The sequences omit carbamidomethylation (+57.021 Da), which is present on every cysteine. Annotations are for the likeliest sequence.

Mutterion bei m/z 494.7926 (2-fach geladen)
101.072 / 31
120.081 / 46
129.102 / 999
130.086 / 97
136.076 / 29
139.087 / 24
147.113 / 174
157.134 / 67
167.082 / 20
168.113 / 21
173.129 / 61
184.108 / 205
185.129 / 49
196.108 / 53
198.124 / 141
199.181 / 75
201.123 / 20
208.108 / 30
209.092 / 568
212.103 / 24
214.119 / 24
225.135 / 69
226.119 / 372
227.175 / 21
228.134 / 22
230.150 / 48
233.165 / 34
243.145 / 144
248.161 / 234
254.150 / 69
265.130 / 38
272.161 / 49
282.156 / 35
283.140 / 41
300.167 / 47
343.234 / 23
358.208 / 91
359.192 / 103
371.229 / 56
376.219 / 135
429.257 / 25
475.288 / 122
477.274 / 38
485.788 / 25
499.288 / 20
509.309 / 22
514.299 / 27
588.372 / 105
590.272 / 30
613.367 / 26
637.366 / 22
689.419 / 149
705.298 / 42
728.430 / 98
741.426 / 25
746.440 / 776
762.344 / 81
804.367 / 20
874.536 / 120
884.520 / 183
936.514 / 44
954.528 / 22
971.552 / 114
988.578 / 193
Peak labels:
- Imm-Q, 101.072
- y1-H2O, 129.102
- y1-NH3, 130.086
- y1, 147.113
- b2-H2O, 225.135
- b2-NH3, 226.119
- internal VQ, 228.134
- y2-H2O, 230.150
- b2, 243.145
- y2, 248.161
- internal GTL-H2O, 254.150
- internal GTL, 272.161
- b3-H2O, 282.156
- b3-NH3, 283.140
- b3, 300.167
- y3-H2O, 358.208
- y3-NH3, 359.192
- internal GTLV, 371.229
- y3, 376.219
- y8-NH3^2, 429.257
- y4, 475.288
- precursor-H2O^2, 485.788
- b5, 514.299
- y5, 588.372
- b6, 613.367
- y6, 689.419
- y7-H2O, 728.430
- b7, 741.426
- y7, 746.440
- y8, 874.536
- precursor, 988.578
Proposed sequence: NKGTLVQTK [99%]
PTMs: none
Calculated mass: 987.5713 Da
Precursor mass error: -0.7 ppm
Backbone bonds with an ion: 8 of 8
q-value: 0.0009
Species: Mus musculus
Stretches of unproven order: none

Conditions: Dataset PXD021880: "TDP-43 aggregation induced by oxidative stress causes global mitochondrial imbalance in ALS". The analysed material came from Mus musculus. Cleavage enzyme: trypsin. The data come from Q Exactive HF. The peak lists were processed by MaxQuant, which moves fragments of known charge to their 1+ m/z.